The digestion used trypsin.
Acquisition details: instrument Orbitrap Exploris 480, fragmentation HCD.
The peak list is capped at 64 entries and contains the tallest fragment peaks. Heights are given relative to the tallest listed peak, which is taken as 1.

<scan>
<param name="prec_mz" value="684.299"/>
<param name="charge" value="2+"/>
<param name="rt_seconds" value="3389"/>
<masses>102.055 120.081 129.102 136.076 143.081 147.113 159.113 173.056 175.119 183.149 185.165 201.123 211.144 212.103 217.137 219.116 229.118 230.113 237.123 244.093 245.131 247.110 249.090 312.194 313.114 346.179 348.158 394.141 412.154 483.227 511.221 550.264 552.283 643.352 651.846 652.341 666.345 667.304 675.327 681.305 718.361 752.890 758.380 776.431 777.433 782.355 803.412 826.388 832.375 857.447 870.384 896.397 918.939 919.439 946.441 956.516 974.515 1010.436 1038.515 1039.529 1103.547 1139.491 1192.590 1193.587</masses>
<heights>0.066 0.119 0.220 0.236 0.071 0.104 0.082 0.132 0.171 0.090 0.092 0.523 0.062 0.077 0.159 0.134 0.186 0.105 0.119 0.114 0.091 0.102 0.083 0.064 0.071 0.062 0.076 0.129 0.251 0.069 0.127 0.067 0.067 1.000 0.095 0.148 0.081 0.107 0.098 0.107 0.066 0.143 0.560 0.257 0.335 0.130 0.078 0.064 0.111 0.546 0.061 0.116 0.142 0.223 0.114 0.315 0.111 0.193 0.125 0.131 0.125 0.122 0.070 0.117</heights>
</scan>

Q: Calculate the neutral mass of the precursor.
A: Applying (m/z − 1.00728) × 2 yields 1366.583 Da.

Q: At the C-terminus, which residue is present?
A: Residue: arginine (R).

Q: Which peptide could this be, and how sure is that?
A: DLENNTMEVM[Oxidation]R, good, 95%; DLENNTM[Oxidation]EVMR, speculative, 5%
The peaks do not settle the modification site.

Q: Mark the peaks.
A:
immonium E	102.055
y1	175.119
a2	201.123
b2	229.118
y4	550.264
y5	681.305
y6	782.355
y7	896.397
y8-CH4SO	946.441
y8	1010.436
y9	1139.491

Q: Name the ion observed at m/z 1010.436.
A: The peak at m/z 1010.436 belongs to y8, i.e. the last 8 residues (NNTMEVMR), charge 1+.

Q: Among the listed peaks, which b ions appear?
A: b2.

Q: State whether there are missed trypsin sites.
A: No missed sites.